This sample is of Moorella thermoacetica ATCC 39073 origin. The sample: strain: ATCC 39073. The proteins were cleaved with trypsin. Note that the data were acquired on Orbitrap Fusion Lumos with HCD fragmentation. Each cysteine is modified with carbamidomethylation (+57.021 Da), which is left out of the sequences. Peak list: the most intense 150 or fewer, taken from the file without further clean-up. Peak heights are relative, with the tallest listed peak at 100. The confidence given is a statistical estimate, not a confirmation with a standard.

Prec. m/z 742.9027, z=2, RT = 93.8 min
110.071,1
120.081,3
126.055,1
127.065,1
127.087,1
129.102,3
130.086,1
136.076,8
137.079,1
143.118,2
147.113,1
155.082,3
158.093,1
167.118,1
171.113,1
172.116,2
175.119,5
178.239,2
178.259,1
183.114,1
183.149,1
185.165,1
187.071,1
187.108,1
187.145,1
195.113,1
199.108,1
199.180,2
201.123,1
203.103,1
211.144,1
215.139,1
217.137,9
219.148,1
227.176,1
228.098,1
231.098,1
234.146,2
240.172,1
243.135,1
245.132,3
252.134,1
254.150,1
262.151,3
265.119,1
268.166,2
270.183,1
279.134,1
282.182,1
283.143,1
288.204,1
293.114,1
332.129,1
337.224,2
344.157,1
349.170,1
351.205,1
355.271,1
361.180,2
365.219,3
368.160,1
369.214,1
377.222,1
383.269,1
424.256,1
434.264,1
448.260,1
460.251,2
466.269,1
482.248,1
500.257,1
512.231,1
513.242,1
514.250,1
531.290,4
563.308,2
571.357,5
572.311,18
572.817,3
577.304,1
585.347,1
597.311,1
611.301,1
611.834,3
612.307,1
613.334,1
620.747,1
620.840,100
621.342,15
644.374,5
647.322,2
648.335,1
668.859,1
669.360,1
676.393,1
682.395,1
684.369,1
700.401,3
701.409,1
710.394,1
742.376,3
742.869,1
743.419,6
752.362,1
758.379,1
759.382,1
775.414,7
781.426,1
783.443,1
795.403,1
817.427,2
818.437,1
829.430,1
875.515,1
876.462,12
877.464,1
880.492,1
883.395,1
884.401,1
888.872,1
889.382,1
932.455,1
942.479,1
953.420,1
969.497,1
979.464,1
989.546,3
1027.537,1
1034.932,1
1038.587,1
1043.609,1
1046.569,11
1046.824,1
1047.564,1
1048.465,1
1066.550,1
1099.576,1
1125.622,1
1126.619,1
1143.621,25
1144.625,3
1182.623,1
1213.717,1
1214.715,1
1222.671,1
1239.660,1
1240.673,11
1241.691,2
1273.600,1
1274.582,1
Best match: MLPPGLTMLAVGER, confident
Elemental formula: C65H113N17O18S2; Monoisotopic mass: 1483.7891 Da; Error: +1.2 ppm; Explained intensity: 70%; Cleavages seen: 11 of 13; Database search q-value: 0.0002; Peptide ends: one end was not made by the enzyme; Order not shown by the fragments: M1-L2, G12-E13
Fragment annotation: int. PG-CO at 127.09, int. GL-CO at 143.12, int. PG at 155.08, y1-NH3 at 158.09, int. PP-CO at 167.12, int. GL at 171.11, y1 at 175.12, int. LP-CO at 183.15, int. GE at 187.07, int. LT-CO at 187.15, int. PP at 195.11, int. LP at 211.14, int. LT at 215.14, a2 at 217.14, b2 at 245.13, int. PPG at 252.13, int. PGL at 268.17, y3-NH3 at 344.16, y3 at 361.18, int. LPPG at 365.22, int. PGLT at 369.21, y4 at 460.25, int. PPGLT at 466.27, int. PGLTM at 500.26, y5 at 531.29, y11-H2O(2+) at 563.31, y11(2+) at 572.31, y11(2+) M+1 at 572.82, int. PPGLTM at 597.31, y12-H2O(2+) at 611.83, int. PGLTML at 613.33, y12(2+) at 620.84, y12(2+) M+1 at 621.34, y6 at 644.37, a7 at 682.40, b7 at 710.39, y7 at 775.41, y8 at 876.46, y8 M+1 at 877.46, y9 at 989.55, y10 at 1046.57, y10 M+1 at 1047.56, y11 at 1143.62, y11 M+1 at 1144.63, y12-H2O at 1222.67, y12 at 1240.67